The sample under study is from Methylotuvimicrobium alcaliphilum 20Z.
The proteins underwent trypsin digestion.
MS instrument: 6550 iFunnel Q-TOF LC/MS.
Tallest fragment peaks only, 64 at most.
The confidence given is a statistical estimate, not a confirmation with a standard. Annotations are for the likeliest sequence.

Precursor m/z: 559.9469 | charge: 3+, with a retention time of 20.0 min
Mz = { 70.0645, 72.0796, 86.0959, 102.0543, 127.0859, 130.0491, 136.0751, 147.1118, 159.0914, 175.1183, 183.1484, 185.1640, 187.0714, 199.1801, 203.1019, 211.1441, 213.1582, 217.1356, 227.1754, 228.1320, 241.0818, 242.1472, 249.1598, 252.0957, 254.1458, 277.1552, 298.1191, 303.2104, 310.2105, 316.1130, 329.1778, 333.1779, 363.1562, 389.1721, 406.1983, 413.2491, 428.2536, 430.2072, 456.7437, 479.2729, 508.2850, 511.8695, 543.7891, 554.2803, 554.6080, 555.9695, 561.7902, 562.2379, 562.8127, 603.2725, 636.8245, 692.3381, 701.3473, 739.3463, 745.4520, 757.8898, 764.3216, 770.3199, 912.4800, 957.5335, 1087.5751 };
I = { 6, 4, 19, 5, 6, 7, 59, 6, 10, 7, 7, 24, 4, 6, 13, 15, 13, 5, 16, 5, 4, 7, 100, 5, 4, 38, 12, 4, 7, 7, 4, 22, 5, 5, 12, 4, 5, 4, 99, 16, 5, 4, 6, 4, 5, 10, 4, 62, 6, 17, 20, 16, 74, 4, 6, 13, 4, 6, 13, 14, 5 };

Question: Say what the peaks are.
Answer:
- imm P, 70.06
- imm L/I, 86.10
- imm E, 102.05
- imm Y, 136.08
- y1, 175.12
- int(EG), 187.07
- a2, 249.16
- b2, 277.16
- y2, 303.21
- int(EGE), 316.11
- b3, 406.20
- y8++, 479.27
- y9++, 543.79
- precursor-NH3+++, 554.28
- y11++, 636.82
- y12-H2O++, 692.34
- y12++, 701.35
- y6, 745.45
- y13++, 757.89
- y8, 957.53

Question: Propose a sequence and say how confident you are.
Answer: YLEGEEPDIDTLKR
Probability: 0.99
Could also be: none found

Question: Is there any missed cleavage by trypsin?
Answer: The missed-cleavage count is 1, with no cut after K13.